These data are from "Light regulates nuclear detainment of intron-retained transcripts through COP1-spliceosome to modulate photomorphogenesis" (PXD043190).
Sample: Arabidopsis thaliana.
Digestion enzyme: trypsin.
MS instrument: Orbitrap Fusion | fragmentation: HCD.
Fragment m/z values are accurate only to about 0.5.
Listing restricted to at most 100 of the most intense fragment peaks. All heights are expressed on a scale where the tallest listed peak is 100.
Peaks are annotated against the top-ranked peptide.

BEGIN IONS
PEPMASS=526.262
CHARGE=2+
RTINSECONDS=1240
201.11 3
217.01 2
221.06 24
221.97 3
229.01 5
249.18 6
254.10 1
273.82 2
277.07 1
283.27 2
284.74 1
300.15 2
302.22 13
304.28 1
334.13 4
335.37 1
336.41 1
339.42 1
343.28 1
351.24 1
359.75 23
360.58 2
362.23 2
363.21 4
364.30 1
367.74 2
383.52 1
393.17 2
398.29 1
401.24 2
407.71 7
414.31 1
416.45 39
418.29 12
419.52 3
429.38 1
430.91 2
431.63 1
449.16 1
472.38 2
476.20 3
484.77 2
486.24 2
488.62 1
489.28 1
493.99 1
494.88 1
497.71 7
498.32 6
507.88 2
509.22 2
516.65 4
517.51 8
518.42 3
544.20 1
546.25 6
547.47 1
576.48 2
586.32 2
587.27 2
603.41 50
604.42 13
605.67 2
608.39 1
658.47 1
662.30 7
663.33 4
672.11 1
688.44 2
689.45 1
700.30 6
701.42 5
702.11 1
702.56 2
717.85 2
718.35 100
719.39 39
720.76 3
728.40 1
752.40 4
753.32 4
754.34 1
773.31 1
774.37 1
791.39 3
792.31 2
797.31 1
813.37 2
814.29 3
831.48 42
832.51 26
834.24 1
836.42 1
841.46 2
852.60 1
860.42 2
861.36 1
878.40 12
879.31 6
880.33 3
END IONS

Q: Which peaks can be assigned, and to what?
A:
y3 +NER: 418.29
y4 +K: 546.25
y5 +G: 603.41
y5^2+: 302.22
y6 +D: 718.35
y6^2+: 359.75
y7 +I: 831.48
y7^2+: 416.45
b2 +GY: 221.06
b3 +I: 334.13
y3-NH3: 401.24
y5-NH3: 586.32
y6-H2O: 700.30
y7-H2O: 813.37
p-H2O^2+: 517.51
y5 iso1: 604.42
y6 iso1: 719.39
y7 iso1: 832.51

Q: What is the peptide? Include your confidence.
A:
* GYIDGKNER (secure, 99%)

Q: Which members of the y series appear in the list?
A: y3, y4, y5, y6 and y7.

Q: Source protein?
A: 3-oxoacyl-[acyl-carrier-protein] synthase I, chloroplastic (KAS1, P52410), residues 118 to 126 (shared; other genes: 1).

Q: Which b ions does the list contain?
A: b2 and b3.